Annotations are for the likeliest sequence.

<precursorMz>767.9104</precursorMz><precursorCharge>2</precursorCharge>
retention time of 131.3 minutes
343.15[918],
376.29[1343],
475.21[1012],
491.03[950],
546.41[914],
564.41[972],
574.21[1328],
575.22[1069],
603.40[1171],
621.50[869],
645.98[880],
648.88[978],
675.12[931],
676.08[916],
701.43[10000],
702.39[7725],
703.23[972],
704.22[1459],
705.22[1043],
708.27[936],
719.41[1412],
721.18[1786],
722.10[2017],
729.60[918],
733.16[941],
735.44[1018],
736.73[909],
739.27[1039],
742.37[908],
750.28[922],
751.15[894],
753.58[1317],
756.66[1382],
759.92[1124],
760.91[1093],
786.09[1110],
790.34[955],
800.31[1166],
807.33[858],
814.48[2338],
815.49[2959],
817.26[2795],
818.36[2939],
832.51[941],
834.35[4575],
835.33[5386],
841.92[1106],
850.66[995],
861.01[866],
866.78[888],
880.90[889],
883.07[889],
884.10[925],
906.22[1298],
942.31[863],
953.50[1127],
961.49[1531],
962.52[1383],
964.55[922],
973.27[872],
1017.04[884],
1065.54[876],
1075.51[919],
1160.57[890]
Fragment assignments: 376.29 y1; 574.21 b5; 701.43 y4; 704.22 b6-NH3; 721.18 b6; 814.48 y5; 834.35 b7; 961.49 y6
Match: NAC(cam)DLFIPLDK(tmt) 0.99
Elemental formula: C66[13C]4H112N15[15N]O20S | Calculated monoisotopic mass: 1533.8064 Da | Precursor mass error: -0.1 ppm | Cleavages seen: 4 of 10 | Neutral mass: 1533.806 Da | Residues the ladder does not order: N1-L5, P8-D10

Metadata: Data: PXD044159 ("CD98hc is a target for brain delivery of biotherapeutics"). The sample originates from Homo sapiens. Proteins were digested with trypsin. Fragment spectra were generated by CID and measured on Orbitrap Fusion. MS2 resolution: low (0.5 m/z tolerance).